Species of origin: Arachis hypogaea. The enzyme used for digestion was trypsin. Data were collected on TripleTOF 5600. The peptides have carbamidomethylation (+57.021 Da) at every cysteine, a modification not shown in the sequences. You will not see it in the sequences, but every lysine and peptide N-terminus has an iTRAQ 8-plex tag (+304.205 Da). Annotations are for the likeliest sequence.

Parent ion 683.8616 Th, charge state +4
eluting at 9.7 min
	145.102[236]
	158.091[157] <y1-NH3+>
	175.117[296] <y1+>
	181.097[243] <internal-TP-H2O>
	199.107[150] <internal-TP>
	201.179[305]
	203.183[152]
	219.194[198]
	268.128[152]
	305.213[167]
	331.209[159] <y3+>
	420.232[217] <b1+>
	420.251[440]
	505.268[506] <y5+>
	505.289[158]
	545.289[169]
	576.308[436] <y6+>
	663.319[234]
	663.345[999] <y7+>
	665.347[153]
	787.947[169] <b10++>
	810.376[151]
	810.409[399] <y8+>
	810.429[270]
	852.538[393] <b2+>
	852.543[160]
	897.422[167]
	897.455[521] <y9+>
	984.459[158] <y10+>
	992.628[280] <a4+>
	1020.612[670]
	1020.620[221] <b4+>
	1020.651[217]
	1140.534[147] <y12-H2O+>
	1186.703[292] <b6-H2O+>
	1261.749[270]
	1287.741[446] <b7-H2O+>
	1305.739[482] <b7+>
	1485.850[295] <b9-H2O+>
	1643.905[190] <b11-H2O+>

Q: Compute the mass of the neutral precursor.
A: Result 2731.417 Da; calc: (m/z − 1.00728) × 4.

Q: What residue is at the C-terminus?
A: Arginine, symbol R.

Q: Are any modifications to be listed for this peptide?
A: Nope.

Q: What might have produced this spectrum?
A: DKPAPSTPTASSSSFSASSGVR
Confidence: secure

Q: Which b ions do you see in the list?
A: b1, b2, b4, b7 and b10.